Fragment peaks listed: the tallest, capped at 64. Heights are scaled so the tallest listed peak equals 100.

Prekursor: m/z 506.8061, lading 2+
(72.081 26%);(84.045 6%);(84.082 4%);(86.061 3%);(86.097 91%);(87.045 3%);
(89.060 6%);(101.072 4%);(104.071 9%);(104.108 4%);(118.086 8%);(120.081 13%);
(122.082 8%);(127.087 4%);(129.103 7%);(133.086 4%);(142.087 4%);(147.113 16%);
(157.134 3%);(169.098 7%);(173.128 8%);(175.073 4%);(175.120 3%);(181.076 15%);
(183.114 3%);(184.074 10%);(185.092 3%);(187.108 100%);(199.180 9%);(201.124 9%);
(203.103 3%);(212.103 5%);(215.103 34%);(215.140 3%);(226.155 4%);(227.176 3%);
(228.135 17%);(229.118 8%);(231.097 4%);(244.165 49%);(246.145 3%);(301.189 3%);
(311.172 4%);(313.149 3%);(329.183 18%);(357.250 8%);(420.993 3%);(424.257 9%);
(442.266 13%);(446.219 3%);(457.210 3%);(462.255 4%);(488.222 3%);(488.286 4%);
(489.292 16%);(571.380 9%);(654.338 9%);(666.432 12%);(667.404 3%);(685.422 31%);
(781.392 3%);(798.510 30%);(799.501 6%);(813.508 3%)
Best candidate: DVINTLLPK
Confidence in the match: 0.99
PTMs: none | Theoretical neutral mass: 1011.5964 Da | Precursor error: +1.2 ppm | Backbone bonds with an ion: 6 of 8 | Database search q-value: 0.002 | Taxon: Homo sapiens | Precursor neutral mass: 1011.598 Da
Identified fragments:
| m/z | ion |
|---|---|
| 72.081 | imm(V) |
| 84.082 | imm(K-NH3) |
| 86.097 | imm(L/I) |
| 129.103 | y1-H2O |
| 147.113 | y1 |
| 187.108 | a2 |
| 199.180 | int(LL-CO) |
| 215.103 | b2 |
| 215.140 | int(TL) |
| 226.155 | y2-H2O |
| 227.176 | int(LL) |
| 228.135 | int(IN) |
| 244.165 | y2 |
| 311.172 | int(INT-H2O) |
| 329.183 | int(INT) |
| 357.250 | y3 |
| 442.266 | int(INTL) |
| 571.380 | y5 |
| 685.422 | y6 |
| 798.510 | y7 |

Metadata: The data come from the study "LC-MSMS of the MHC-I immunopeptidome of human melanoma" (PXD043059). Taxon: Homo sapiens. Conditions of this sample: extract: MHC class I immunoprecipitated peptides. The spectra come from peptides that were not subjected to protease digestion. Source instrument: orbitrap.